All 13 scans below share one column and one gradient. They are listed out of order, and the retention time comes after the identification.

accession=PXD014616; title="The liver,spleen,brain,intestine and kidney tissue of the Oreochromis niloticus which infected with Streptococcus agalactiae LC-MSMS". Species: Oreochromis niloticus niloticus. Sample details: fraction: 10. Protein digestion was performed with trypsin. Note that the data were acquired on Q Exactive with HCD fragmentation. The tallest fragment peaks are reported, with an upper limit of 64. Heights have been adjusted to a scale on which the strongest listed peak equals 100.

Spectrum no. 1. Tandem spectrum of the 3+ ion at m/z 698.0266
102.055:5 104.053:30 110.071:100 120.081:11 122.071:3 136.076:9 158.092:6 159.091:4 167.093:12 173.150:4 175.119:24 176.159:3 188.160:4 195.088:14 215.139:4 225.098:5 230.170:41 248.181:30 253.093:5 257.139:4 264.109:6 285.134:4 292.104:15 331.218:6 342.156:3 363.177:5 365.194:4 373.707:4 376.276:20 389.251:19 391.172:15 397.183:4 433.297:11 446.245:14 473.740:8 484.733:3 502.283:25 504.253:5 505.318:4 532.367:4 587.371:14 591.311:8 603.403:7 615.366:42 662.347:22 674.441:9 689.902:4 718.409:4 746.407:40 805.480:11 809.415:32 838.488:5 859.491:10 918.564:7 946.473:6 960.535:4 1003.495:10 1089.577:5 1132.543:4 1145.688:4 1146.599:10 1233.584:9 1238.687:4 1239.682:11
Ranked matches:
1) (tmt)-TGNLMITEGHFASDTIR	secure
Ion assignments:
y1	175.119
y3	389.251
y5	591.311
y6	662.347
y7	809.415
y8	946.473
y8^2+	473.740
y9	1003.495
y10	1132.543
y11	1233.584
b1	331.218
b3	502.283
b4	615.366
b5	746.407
b6	859.491
b7	960.535
b8	1089.577
b9	1146.599
y1-NH3	158.092
a4	587.371
a5	718.409
internal-GH-CO	167.093
internal-GH	195.088
internal-IT	215.139
internal-HF-CO	257.139
internal-HF	285.134
internal-GHF	342.156
imm. E	102.055
imm. M	104.053
imm. H	110.071
imm. F	120.081
whole tag	230.170
RT (min): 56.0

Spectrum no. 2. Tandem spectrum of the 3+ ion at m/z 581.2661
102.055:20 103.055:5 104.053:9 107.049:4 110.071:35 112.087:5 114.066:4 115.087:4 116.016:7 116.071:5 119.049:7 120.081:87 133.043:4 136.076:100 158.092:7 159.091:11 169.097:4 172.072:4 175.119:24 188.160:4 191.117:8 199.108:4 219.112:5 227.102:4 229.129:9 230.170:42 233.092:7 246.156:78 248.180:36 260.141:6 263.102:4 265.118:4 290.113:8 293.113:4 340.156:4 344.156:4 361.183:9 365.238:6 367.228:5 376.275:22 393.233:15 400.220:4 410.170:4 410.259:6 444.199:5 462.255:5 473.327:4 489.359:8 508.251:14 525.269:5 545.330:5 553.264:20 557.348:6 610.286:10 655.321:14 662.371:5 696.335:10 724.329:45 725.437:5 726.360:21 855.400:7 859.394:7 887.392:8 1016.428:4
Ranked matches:
1) (tmt)-YC(cam)GNYEAFFDAR	secure
Ion assignments:
y1	175.119
y2	246.156
y3	361.183
y4	508.251
y5	655.321
y6	726.360
y7	855.400
b1	393.233
b2	553.264
b3	610.286
b4	724.329
b5	887.392
b6	1016.428
y1-NH3	158.092
y2-NH3	229.129
y3-NH3	344.156
a1	365.238
a2	525.269
a4	696.335
a5	859.394
internal-GN	172.072
internal-AF-CO	191.117
internal-AF	219.112
internal-FD	263.102
internal-YE-CO	265.118
internal-YE	293.113
internal-FFD	410.170
imm. E	102.055
imm. R-NH3	112.087
imm. F	120.081
imm. C(cam)	133.043
imm. Y	136.076
whole tag	230.170
RT (min): 69.6

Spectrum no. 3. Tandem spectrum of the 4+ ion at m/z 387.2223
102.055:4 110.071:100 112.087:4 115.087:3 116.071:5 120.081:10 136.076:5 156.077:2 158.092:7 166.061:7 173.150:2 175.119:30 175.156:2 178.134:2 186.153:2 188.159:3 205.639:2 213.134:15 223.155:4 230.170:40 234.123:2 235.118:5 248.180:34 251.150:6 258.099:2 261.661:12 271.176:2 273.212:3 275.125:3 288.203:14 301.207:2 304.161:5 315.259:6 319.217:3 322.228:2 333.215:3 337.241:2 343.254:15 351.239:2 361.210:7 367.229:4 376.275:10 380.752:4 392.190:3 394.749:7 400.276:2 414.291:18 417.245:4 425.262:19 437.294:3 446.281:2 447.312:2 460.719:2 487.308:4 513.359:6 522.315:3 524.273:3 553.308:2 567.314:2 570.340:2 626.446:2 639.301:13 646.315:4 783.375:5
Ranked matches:
1) (tmt)-LAVLHHNDLER	secure
Ion assignments:
y1	175.119
y2	304.161
y3	417.245
y5	646.315
y6	783.375
y6^2+	392.190
y7^2+	460.719
b1	343.254
b2	414.291
b3	513.359
b4	626.446
y1-NH3	158.092
a1	315.259
internal-LH-CO	223.155
internal-LH	251.150
internal-HH	275.125
imm. E	102.055
imm. H	110.071
imm. R-NH3	112.087
whole tag	230.170
RT (min): 33.4

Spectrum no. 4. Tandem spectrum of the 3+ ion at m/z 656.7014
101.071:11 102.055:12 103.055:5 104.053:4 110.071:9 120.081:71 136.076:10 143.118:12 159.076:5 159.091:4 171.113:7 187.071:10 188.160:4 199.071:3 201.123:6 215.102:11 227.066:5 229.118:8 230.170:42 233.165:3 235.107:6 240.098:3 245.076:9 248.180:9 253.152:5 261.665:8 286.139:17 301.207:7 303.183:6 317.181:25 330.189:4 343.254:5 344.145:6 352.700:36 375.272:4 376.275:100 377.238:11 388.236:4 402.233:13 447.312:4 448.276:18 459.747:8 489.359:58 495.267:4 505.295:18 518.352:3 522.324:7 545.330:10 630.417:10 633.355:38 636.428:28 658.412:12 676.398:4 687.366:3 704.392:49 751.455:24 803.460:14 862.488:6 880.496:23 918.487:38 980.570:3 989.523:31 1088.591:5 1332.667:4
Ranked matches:
1) (tmt)-FQQAVDAVEDFLK(tmt)	secure
Ion assignments:
y1	376.275
y2	489.359
y3	636.428
y4	751.455
y5	880.496
b1	377.238
b2	505.295
b3	633.355
b4	704.392
b5	803.460
b6	918.487
b7	989.523
b8	1088.591
b10	1332.667
y5-H2O	862.488
b4-NH3	687.366
a4	676.398
internal-AV-CO	143.118
internal-DA-CO	159.076
internal-AV	171.113
internal-DA	187.071
internal-VE-CO	201.123
internal-VD	215.102
internal-ED-H2O	227.066
internal-VE	229.118
internal-ED	245.076
internal-AVD	286.139
internal-VED	344.145
imm. Q	101.071
imm. E	102.055
imm. F	120.081
whole tag	230.170
RT (min): 92.6

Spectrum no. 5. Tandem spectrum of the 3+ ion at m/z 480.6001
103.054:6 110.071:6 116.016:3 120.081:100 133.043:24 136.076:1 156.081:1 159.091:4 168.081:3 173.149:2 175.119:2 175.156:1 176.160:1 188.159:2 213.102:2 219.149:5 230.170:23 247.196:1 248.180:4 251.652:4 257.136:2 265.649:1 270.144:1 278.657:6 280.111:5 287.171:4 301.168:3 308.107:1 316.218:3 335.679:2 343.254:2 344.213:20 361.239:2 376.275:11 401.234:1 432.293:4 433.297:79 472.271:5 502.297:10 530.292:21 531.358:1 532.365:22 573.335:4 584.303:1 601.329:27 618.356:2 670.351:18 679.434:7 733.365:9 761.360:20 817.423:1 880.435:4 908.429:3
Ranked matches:
1) (tmt)-NWAC(cam)FVGK(tmt)	secure
Ion assignments:
y1	376.275
y2	433.297
y3	532.365
y4	679.434
b1	344.213
b2	530.292
b3	601.329
b4	761.360
b5	908.429
b3-NH3	584.303
a1	316.218
a2	502.297
a3	573.335
a4	733.365
a5	880.435
internal-C(cam)F-CO	280.111
internal-C(cam)F	308.107
imm. F	120.081
imm. C(cam)	133.043
imm. W	159.091
whole tag	230.170
RT (min): 66.0

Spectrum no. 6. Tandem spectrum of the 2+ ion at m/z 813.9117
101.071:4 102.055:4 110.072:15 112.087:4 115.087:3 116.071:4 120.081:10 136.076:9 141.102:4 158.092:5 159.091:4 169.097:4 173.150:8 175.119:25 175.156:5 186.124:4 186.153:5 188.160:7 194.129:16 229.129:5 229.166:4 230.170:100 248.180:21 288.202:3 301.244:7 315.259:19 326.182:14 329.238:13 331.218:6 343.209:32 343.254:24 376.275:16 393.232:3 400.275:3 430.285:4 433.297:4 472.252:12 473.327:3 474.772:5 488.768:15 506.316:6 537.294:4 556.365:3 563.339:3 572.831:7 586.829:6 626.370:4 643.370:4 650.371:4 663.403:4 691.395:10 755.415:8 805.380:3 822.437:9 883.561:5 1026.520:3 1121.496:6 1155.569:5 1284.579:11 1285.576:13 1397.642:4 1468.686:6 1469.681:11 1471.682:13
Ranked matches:
1) (tmt)-LYGQMFGEEPAR	secure
Ion assignments:
y1	175.119
y3	343.209
y4	472.252
y7	805.380
y10	1121.496
b1	343.254
b2	506.316
b3	563.339
b4	691.395
b5	822.437
b7	1026.520
b8	1155.569
y1-NH3	158.092
y2-NH3	229.129
y3-NH3	326.182
a1	315.259
a4	663.403
imm. Q	101.071
imm. E	102.055
imm. R-NH3	112.087
imm. F	120.081
imm. Y	136.076
whole tag	230.170
RT (min): 60.9

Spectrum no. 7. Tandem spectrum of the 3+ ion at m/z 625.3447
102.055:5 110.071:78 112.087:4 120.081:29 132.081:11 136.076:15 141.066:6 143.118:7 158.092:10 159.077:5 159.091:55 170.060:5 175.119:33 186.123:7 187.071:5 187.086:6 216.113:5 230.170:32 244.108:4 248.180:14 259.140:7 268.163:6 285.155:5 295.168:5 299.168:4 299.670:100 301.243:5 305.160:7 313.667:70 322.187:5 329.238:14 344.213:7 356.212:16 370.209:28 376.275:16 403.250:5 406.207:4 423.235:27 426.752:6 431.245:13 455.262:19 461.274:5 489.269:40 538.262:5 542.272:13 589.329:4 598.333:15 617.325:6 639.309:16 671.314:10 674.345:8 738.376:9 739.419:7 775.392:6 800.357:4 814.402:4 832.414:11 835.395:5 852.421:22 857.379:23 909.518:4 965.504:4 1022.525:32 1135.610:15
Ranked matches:
1) (tmt)-VC(cam)HLLGINVTDFTR	secure
Ion assignments:
y1	175.119
y3	423.235
y4	538.262
y5	639.309
y6	738.376
y7	852.421
y8	965.504
y9	1022.525
y10	1135.610
b1	329.238
b2	489.269
b3^2+	313.667
b4	739.419
b4^2+	370.209
b5^2+	426.752
b6	909.518
b6^2+	455.262
y1-NH3	158.092
y2-NH3	259.140
y3-NH3	406.207
y7-NH3	835.395
a1	301.243
a2	461.274
a3	598.333
internal-GIN	285.155
imm. H	110.071
imm. R-NH3	112.087
imm. F	120.081
whole tag	230.170
Probable co-eluting peptide: (tmt)-NSWGTGWGEEGYFR (3+), giving y2 322.187, b2 431.245, y4 542.272, b3 617.325, y5 671.314, b4 674.345, b5 775.392, y6 800.357, b6 832.414, y7 857.379
RT (min): 72.4

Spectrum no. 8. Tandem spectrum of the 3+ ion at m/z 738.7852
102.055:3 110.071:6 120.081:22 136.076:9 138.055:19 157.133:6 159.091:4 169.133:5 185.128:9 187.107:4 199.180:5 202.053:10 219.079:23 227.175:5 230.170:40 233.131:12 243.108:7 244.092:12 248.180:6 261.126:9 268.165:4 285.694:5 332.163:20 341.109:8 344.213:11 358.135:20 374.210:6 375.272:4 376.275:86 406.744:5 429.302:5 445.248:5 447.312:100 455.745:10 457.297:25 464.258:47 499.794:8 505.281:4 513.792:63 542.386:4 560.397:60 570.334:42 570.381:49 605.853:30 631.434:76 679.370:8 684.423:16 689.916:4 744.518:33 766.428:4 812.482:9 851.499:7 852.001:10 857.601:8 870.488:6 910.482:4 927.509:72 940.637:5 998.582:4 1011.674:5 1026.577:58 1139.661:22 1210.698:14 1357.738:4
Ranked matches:
1) (tmt)-NLINQDVLAM(ox)LLALAK(tmt)	secure
Ion assignments:
y1	376.275
y2	447.312
y3	560.397
y4	631.434
y5	744.518
y6	857.601
y6^2+	429.302
b1	344.213
b2	457.297
b3	570.381
b4	684.423
b5	812.482
b6	927.509
b7	1026.577
b8	1139.661
b9	1210.698
b10	1357.738
y7-CH4SO	940.637
y8-CH4SO	1011.674
b6-NH3	910.482
a3	542.386
a7	998.582
internal-LA-CO	157.133
internal-LA	185.128
internal-LI-CO	199.180
internal-AM(ox)	219.079
internal-LI	227.175
internal-M(ox)L-CO	233.131
internal-NQ	243.108
internal-QD	244.092
internal-M(ox)L	261.126
internal-LAM(ox)	332.163
internal-NQD	358.135
internal-M(ox)LL	374.210
internal-LAM(ox)L	445.248
whole tag	230.170
RT (min): 94.0

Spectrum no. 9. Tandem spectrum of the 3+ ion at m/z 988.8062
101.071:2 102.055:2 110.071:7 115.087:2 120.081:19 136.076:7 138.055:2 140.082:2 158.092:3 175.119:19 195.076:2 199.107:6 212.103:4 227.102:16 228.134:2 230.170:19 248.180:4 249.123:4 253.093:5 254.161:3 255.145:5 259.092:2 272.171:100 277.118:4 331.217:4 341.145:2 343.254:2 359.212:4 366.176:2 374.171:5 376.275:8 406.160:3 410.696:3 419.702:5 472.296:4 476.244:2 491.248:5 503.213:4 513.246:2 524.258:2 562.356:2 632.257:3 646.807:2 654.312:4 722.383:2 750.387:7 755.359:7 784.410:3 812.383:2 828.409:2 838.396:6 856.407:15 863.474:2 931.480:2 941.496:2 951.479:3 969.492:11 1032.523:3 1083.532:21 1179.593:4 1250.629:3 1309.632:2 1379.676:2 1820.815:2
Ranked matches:
1) (tmt)-TC(cam)YTTINPEFEEAFTFFIHDPR	secure
Ion assignments:
y1	175.119
y2	272.171
y4	524.258
y6	784.410
y7	931.480
y8	1032.523
y9	1179.593
y10	1250.629
y11	1379.676
b1	331.217
b2	491.248
b3	654.312
b4	755.359
b5	856.407
b6	969.492
b7	1083.532
b9	1309.632
y1-NH3	158.092
y2-H2O	254.161
y2-NH3	255.145
b5-H2O	838.396
b6-H2O	951.479
a5	828.409
a6	941.496
internal-PE-CO	199.107
internal-NP	212.103
internal-PE	227.102
internal-IN	228.134
internal-FT	249.123
internal-HD	253.093
internal-EE	259.092
internal-EF	277.118
internal-NPE	341.145
internal-IHD	366.176
internal-PEF	374.171
internal-EFE	406.160
internal-PEFE	503.213
internal-FIHD	513.246
internal-PEFEE	632.257
imm. E	102.055
imm. H	110.071
imm. F	120.081
imm. Y	136.076
whole tag	230.170
RT (min): 89.8

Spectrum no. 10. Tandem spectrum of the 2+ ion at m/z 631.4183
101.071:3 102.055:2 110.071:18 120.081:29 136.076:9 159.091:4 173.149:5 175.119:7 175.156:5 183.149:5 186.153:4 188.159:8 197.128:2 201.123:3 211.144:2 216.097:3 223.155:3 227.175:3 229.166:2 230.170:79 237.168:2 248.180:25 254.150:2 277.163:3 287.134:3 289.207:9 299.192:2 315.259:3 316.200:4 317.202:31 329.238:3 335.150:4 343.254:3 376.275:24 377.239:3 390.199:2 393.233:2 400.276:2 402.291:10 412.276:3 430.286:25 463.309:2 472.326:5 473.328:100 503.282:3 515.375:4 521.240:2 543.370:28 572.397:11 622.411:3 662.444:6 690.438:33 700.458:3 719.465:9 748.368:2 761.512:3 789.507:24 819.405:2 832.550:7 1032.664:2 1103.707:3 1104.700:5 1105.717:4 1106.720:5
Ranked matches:
1) (tmt)-SILFVPK(tmt)	secure
Ion assignments:
y1	376.275
y2	473.328
y3	572.397
y4	719.465
y5	832.550
b1	317.202
b2	430.286
b3	543.370
b4	690.438
b5	789.507
b2-H2O	412.276
a1	289.207
a2	402.291
a3	515.375
a4	662.444
a5	761.512
precursor-H2O^2+	622.411
internal-VP	197.128
internal-IL	227.175
imm. F	120.081
whole tag	230.170
RT (min): 65.1

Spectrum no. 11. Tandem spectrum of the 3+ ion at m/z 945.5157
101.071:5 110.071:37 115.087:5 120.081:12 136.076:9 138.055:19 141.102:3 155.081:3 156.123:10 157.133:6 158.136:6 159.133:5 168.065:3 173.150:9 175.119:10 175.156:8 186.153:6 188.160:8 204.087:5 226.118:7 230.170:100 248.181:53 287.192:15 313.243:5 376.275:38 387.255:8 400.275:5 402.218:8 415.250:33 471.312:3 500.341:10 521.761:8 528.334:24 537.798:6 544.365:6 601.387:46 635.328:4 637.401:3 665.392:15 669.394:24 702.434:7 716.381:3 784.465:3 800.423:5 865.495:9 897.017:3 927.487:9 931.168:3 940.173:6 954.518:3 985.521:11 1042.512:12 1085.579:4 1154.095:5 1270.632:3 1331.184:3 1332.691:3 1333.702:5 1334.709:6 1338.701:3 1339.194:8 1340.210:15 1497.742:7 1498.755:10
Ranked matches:
1) (tmt)-GQIHFDDINIDK(tmt)DYTPQK(tmt)	secure
Ion assignments:
y1	376.275
y3	601.387
y4	702.434
y5	865.495
y7^2+	669.394
y11^2+	897.017
y12^2+	954.518
y14^2+	1085.579
y15^2+	1154.095
b1	287.192
b2	415.250
b3	528.334
b4	665.392
b6	927.487
b7	1042.512
b7^2+	521.761
b9^2+	635.328
b11	1497.742
b13^2+	985.521
a2	387.255
a3	500.341
a4	637.401
internal-PQ	226.118
imm. Q	101.071
imm. H	110.071
imm. F	120.081
imm. Y	136.076
whole tag	230.170
b11 13C	1498.755
RT (min): 59.1

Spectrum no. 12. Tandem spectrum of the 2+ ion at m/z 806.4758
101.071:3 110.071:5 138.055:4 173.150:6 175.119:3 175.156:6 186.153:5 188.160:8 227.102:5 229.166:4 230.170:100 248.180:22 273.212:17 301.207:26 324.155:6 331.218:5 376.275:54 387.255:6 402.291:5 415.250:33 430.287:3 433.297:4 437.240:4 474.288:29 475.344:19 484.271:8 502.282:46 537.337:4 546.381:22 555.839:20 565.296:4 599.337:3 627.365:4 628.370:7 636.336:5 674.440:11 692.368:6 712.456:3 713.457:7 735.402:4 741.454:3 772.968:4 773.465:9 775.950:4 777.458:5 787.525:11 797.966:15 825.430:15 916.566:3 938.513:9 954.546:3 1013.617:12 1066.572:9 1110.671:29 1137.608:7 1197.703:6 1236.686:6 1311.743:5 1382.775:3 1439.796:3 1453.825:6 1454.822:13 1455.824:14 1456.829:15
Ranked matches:
1) (tmt)-ANSPPELQAVK(tmt)	secure
Ion assignments:
y1	376.275
y2	475.344
y3	546.381
y4	674.440
y5	787.525
y6	916.566
y7	1013.617
y8	1110.671
y8^2+	555.839
y9	1197.703
y10	1311.743
b1	301.207
b2	415.250
b3	502.282
b4	599.337
b6	825.430
b7	938.513
b8	1066.572
b9	1137.608
b10	1236.686
b3-H2O	484.271
a1	273.212
a2	387.255
a3	474.288
precursor-NH3^2+	797.966
internal-PE	227.102
internal-PPE	324.155
internal-PPEL	437.240
internal-PPELQ	565.296
internal-PPELQA	636.336
imm. Q	101.071
whole tag	230.170
RT (min): 44.5

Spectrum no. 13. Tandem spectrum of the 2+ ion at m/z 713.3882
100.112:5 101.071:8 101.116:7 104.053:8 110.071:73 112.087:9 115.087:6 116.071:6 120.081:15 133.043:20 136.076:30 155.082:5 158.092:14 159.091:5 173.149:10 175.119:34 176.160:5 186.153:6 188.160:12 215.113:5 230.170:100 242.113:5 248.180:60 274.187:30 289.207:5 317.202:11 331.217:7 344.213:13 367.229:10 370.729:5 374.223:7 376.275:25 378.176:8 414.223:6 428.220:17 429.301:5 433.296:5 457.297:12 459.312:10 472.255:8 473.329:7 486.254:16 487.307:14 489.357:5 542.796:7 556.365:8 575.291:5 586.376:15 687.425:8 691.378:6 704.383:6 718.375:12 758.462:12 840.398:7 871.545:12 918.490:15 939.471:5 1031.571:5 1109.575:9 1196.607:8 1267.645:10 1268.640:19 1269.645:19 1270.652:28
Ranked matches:
1) (tmt)-SGLVTAC(cam)LYGR	secure
Ion assignments:
y1	175.119
y7	840.398
y8	939.471
y10	1109.575
b1	317.202
b2	374.223
b3	487.307
b4	586.376
b5	687.425
b6	758.462
b7	918.490
b8	1031.571
y1-NH3	158.092
y2-NH3	215.113
y3-NH3	378.176
a1	289.207
a3	459.312
precursor-H2O^2+	704.383
imm. R-NH3	112.087
imm. C(cam)	133.043
imm. Y	136.076
whole tag	230.170
RT (min): 52.6